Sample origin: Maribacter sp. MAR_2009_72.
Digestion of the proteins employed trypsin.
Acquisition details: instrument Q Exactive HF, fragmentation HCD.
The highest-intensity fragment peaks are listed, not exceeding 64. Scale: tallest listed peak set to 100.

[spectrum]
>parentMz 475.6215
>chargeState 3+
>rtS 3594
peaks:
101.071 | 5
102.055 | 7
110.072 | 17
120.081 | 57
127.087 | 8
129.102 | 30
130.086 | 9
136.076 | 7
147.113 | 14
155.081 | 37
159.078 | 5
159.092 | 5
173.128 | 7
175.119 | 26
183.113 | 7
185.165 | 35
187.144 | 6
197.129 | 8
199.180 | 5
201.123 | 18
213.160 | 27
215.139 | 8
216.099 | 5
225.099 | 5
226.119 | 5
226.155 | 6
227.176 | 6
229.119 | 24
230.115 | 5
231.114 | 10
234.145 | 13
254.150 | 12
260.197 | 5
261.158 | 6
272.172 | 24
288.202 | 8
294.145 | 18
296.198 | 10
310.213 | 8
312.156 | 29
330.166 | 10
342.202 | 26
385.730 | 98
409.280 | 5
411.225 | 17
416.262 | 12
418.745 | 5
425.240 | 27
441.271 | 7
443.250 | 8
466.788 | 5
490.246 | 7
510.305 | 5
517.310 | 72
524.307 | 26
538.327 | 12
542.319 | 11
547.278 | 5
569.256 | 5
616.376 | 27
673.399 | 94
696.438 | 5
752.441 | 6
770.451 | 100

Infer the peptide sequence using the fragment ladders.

The precursor ion (m/z 475.6215, charge 3+) has a neutral mass of 1423.843 Da.

From the C-terminus, the y series, with water plus one proton (19.018) as its origin:
y1 175.119: +156.101 = R
y2 288.202: +113.083 = L/I
y3 416.262: +128.060 = Q
y4 517.310: +101.048 = T
y5 616.376: +99.066 = V
y6 673.399: +57.023 = G
y7 770.451: +97.052 = P
The last y ion falls 654.40 short of MH+, which corresponds to a gap that this step does not resolve

b series (read from the N-terminus; start 1.007, a proton):
b2 213.160: +212.153 = possibly L/I + V
b3 342.202: +129.042 = E
b4 441.271: +99.069 = V
b5 542.319: +101.048 = T

The complement of y 770.451 lies 113.09 from b 542.319: L/I

The steps fix <gap 212.153>EVTLPGVTQLR, where a mass stands for residues that they leave open. Leu and Ile weigh the same, so both are written L.

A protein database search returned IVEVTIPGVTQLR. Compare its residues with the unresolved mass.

- IV: calculated 212.152, observed 212.153
Whole peptide: calculated 1423.840 Da, measured 1423.843.

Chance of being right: 99%
Labelled peaks:
y(1)	175.12
y(2)	288.20
y(3)	416.26
y(4)	517.31
y(5)	616.38
y(6)	673.40
y(7)	770.45
y(7)++	385.73
b(2)	213.16
b(3)	342.20
b(4)	441.27
b(5)	542.32
b(5)-H2O	524.31
a(2)	185.17
PG-CO internal	127.09
PG internal	155.08
VT-CO internal	173.13
VT-H2O internal	183.11
TI-CO internal	187.14
TI-H2O internal	197.13
VT internal	201.12
TI internal	215.14
VE internal	229.12
TQ internal	230.12
PGV internal	254.15
EVT-H2O internal	312.16
EVT internal	330.17
EVTI internal	443.25
immonium Q	101.07
immonium E	102.06